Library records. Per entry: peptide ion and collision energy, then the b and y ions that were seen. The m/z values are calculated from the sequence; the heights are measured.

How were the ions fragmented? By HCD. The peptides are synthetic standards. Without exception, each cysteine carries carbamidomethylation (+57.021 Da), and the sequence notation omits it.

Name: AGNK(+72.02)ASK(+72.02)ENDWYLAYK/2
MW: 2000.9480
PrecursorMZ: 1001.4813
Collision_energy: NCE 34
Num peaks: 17
129.0659 15 b2
147.1128 86 y1
243.1088 34 b3
310.1761 94 y2
381.2133 83 y3
443.2249 100 b4
494.2973 91 y4
514.2620 49 b5
580.2650 14 b10²⁺
657.3607 72 y5
843.4399 54 y6
958.4669 24 y7
1072.5098 47 y8
1201.5524 63 y9
1401.6685 23 y10
1488.7006 94 y11
1559.7377 61 y12

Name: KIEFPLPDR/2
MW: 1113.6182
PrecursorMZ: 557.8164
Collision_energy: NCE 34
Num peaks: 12
175.1190 51 y1
242.1863 7 b2
299.1714 3 y5²⁺
371.2289 10 b3
387.1987 11 y3
500.2827 14 y4
518.2973 8 b4
597.3355 85 y5
744.4039 50 y6
873.4465 100 y7
940.5139 3 b8
986.5306 50 y8

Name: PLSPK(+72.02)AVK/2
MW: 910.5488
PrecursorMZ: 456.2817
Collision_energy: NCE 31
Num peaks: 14
147.1128 34 y1
211.1441 75 b2
246.1812 5 y2
298.1761 24 b3
307.6972 5 y5²⁺
317.2183 9 y3
333.6947 1 b6²⁺
407.7553 2 y7²⁺
517.3344 4 y4
595.3450 1 b5
614.3872 48 y5
666.3821 7 b6
701.4192 100 y6
814.5033 40 y7

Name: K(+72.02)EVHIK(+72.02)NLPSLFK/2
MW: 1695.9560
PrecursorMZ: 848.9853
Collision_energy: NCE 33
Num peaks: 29
147.1128 44 y1
294.1812 89 y2
330.1660 36 b2
407.2653 17 y3
429.2344 31 b3
440.2504 6 b6²⁺
494.2973 10 y4
497.2718 40 b7²⁺
553.8138 29 b8²⁺
566.2933 67 b4
591.3501 78 y5
602.3402 5 b9²⁺
634.8717 38 y10²⁺
645.8563 4 b10²⁺
679.3774 49 b5
684.4059 14 y11²⁺
704.4341 13 y6
748.9272 6 y12²⁺
818.4771 20 y7
879.4935 35 b6
993.5364 62 b7
1018.5931 48 y8
1106.6205 100 b8
1131.6772 34 y9
1203.6732 5 b9
1268.7361 25 y10
1290.7052 12 b10
1367.8046 9 y11
1403.7893 11 b11

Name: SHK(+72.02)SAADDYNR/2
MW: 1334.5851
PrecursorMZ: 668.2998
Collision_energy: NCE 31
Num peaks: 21
175.1190 14 y1
225.0982 100 b2
289.1619 3 y2
425.2143 38 b3
442.6909 1 b8²⁺
452.2252 21 y3
512.2463 8 b4
556.2543 2 y9²⁺
567.2521 14 y4
583.2834 4 b5
624.7838 15 y10²⁺
654.3206 2 b6
682.2791 7 y5
753.3162 13 y6
769.3475 2 b7
824.3533 14 y7
884.3745 4 b8
911.3854 61 y8
1047.4377 1 b9
1111.5015 54 y9
1161.4807 1 b10

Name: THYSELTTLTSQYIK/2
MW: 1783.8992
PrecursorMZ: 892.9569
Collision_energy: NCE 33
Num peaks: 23
147.1128 9 y1
239.1139 100 b2
260.1969 9 y2
402.1772 40 b3
423.2602 8 y3
489.2092 6 b4
551.3188 4 y4
574.2852 3 b10²⁺
618.2518 8 b5
638.3508 14 y5
731.3359 5 b6
739.3985 15 y6
832.3835 4 b7
842.4330 4 y14²⁺
852.4825 6 y7
933.4312 5 b8
953.5302 6 y8
1046.5153 3 b9
1054.5779 11 y9
1167.6620 5 y10
1296.7046 4 y11
1383.7366 19 y12
1546.7999 21 y13

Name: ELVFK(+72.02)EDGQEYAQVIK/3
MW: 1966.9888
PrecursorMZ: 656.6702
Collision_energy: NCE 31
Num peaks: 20
147.1128 99 y1
243.1339 100 b2
244.1656 3 y4²⁺
260.1969 35 y2
359.2653 21 y3
361.2158 13 y6²⁺
487.3239 23 y4
489.2708 17 b4
518.2771 2 y9²⁺
558.3610 65 y5
575.7906 7 y10²⁺
721.4243 66 y6
740.3699 2 y12²⁺
818.4294 2 b6
850.4669 64 y7
933.4564 2 b7
978.5255 10 y8
1035.5470 15 y9
1247.5790 4 b10
1279.6165 2 y11

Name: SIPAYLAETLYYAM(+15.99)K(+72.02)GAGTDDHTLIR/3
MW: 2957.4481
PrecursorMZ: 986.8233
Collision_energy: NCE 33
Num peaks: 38
175.1190 28 y1
201.1234 14 b2
288.2030 14 y2
298.1761 4 b3
320.2005 2 y5²⁺
369.2133 5 b4
377.7140 1 y6²⁺
401.2871 12 y3
485.7513 2 y8²⁺
502.3347 14 y4
514.2620 13 y9²⁺
532.2766 4 b5
549.7805 5 y10²⁺
578.2913 15 y11²⁺
639.3937 46 y5
678.3493 9 y12²⁺
751.8670 8 y13²⁺
754.4206 23 y6
787.3856 10 y14²⁺
868.9172 12 y15²⁺
869.4476 21 y7
950.4489 13 y16²⁺
970.4952 12 y8
1006.9910 5 y17²⁺
1027.5167 59 y9
1057.5148 8 y18²⁺
1098.5538 29 y10
1122.0361 6 y19²⁺
1155.5753 100 y11
1157.5547 30 y20²⁺
1214.0967 5 y21²⁺
1295.6283 3 y22²⁺
1355.6914 36 y12
1379.6732 2 y24²⁺
1502.7268 13 y13
1573.7639 16 y14
1736.8273 12 y15
1899.8905 4 y16

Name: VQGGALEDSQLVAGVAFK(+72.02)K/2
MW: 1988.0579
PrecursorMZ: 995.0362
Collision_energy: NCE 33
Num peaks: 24
147.1128 22 y1
228.1343 76 b2
285.1557 25 b3
342.1772 6 b4
347.2289 78 y2
413.2143 12 b5
494.2973 55 y3
526.2984 9 b6
565.3344 84 y4
664.4028 12 y5
721.4243 68 y6
792.4614 100 y7
891.5298 45 y8
985.4585 8 b10
1004.6139 33 y9
1098.5426 11 b11
1132.6725 11 y10
1197.6110 5 b12
1219.7045 37 y11
1334.7314 36 y12
1463.7740 32 y13
1576.8582 12 y14
1647.8953 5 y15
1761.9381 14 y17

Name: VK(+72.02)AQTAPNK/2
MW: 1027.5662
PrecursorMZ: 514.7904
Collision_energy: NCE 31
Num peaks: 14
147.1128 20 y1
261.1557 12 y2
300.1918 42 b2
358.2085 53 y3
371.2289 15 b3
429.2456 8 y4
465.2562 16 y8²⁺
499.2875 2 b4
530.2933 19 y5
658.3519 12 y6
671.3723 1 b6
729.3890 100 y7
882.4680 1 b8
929.5051 19 y8

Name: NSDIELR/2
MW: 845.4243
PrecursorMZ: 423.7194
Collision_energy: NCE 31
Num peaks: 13
175.1190 50 y1
202.0822 40 b2
265.6685 5 y4²⁺
288.2030 76 y2
317.1092 13 b3
323.1819 2 y5²⁺
366.6980 1 y6²⁺
417.2456 98 y3
430.1932 1 b4
530.3297 90 y4
559.2358 1 b5
645.3566 100 y5
732.3887 48 y6

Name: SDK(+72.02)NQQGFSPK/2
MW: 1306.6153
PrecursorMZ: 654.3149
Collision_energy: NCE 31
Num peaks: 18
147.1128 100 y1
203.0663 14 b2
244.1656 99 y2
331.1976 81 y3
396.2060 11 y7²⁺
403.1823 42 b3
478.2660 15 y4
535.2875 48 y5
581.2622 3 b10²⁺
610.7990 4 y10²⁺
663.3461 57 y6
773.3424 3 b6
791.4046 32 y7
830.3639 2 b7
905.4476 77 y8
977.4323 3 b8
1105.5636 13 y9
1220.5906 3 y10

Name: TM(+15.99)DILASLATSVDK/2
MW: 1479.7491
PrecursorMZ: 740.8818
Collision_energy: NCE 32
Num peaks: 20
147.1128 75 y1
249.0903 73 b2
361.2082 20 y3
364.1173 100 b3
448.2402 35 y4
477.2014 67 b4
549.2878 28 y5
559.3268 4 y11²⁺
590.2854 5 b5
616.8403 3 y12²⁺
620.3250 16 y6
661.3225 5 b6
733.4091 19 y7
748.3546 10 b7
820.4411 65 y8
891.4782 67 y9
1004.5623 88 y10
1033.5234 5 b10
1117.6464 22 y11
1232.6732 42 y12